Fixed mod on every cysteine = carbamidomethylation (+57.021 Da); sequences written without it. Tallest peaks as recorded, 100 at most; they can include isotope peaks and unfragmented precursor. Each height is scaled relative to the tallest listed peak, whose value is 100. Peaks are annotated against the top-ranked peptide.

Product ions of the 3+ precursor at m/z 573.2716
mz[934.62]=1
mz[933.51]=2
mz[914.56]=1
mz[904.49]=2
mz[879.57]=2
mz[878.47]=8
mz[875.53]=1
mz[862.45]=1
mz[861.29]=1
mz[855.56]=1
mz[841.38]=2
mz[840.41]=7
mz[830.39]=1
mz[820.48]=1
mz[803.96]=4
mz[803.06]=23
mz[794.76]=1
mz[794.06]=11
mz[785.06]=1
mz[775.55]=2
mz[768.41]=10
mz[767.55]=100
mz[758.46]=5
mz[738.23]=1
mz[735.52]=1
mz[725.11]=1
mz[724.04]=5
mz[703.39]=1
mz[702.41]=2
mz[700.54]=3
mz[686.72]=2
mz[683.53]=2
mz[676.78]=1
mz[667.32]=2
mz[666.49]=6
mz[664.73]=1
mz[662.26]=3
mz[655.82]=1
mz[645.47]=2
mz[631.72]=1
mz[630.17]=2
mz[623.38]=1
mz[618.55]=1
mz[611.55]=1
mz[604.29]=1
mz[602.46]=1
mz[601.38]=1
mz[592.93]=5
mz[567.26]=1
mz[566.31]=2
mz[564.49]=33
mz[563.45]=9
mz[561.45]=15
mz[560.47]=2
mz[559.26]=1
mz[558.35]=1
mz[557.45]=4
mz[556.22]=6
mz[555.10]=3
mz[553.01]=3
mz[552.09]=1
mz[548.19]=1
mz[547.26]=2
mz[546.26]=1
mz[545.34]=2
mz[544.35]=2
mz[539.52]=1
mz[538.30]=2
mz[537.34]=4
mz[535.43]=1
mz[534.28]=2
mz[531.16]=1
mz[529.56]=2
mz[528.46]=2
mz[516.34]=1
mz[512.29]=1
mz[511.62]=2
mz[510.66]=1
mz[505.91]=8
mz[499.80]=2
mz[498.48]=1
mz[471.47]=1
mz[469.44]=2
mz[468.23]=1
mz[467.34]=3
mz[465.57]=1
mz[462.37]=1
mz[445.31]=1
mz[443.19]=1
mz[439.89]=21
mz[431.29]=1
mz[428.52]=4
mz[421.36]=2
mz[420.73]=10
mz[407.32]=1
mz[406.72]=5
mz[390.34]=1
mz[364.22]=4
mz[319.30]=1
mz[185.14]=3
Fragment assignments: y7 = 645.47 | y10 2+ +HSE = 499.80 | y12 2+ +AD = 592.93 | y13 2+ +F = 666.49 | y14 2+ +D = 724.04 | y15 2+ +S = 767.55 | y16 2+ +A = 803.06 | b2 +IA = 185.14 | b10 2+ = 537.34 | b14 2+ = 700.54 | y6-H2O = 556.22 | y16-H2O 2+ = 794.06
Matches:
  IASDFADHSEAALAGDK	almost certain, 99%
Molecular formula: C73H112N20O28
Monoisotopic mass: 1716.7955 Da
Precursor error: -1.5 ppm
Explained intensity: 41%
Bond coverage: 8 of 16
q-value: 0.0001
Neutral mass: 1716.793 Da
Order not shown by the fragments: A6-D7, H8-E10, A11-A14, G15-K17

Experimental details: The sample under study is from Magallana gigas. Experimental condition: material: gill mitochondria; extract: phosphoprotein-enriched mitochondrial proteins. Peptides were produced with trypsin as the protease. Low-resolution MS/MS; allow 0.5 m/z on fragment masses.